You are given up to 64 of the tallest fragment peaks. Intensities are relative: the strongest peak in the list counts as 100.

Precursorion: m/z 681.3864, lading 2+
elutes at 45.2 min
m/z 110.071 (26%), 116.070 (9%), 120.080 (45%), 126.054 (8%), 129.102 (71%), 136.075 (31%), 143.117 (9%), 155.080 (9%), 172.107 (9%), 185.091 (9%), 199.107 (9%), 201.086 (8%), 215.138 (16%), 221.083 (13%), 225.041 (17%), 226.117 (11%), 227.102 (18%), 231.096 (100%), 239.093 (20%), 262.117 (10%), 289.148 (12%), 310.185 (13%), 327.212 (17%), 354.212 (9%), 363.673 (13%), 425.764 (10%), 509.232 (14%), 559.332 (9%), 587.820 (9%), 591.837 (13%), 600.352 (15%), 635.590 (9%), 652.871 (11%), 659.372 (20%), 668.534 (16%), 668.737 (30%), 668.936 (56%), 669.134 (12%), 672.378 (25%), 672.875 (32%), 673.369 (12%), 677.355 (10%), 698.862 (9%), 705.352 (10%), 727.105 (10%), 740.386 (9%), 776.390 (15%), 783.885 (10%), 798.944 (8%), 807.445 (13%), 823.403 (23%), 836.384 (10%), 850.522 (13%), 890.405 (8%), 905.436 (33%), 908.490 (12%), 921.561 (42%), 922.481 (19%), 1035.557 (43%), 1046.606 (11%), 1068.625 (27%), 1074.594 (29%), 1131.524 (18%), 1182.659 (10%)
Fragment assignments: y8 823.403, y9 922.481, y10 1035.557, b3 327.212, b11^2 600.352, y9-17 905.436, y11-17^2 587.820, b3-17 310.185, b8-17 850.522, b8-17^2 425.764, b9-17 921.561, b10-17 1068.625, b11-17 1182.659, b11-17^2 591.837, a2 143.117, parent-18^2 672.378, parent-17^2 672.875, Imm-F 120.080
Best hit: IGRLVTRAAFNSG
Est. probability: 90%
Formula: C59H100N20O17
Calculated mass: 1360.7575 Da
Precursor mass error: +0.5 ppm
Matched intensity: 33%
Bonds covered: 4 of 12
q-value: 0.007
Precursor neutral mass: 1360.758 Da
Residues whose order the peaks leave open: I1-R3, T6-N11, S12-G13

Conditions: The analysed material came from Homo sapiens. The analysis was done without digesting the sample with a protease. Which instrument and fragmentation? LTQ Orbitrap and HCD.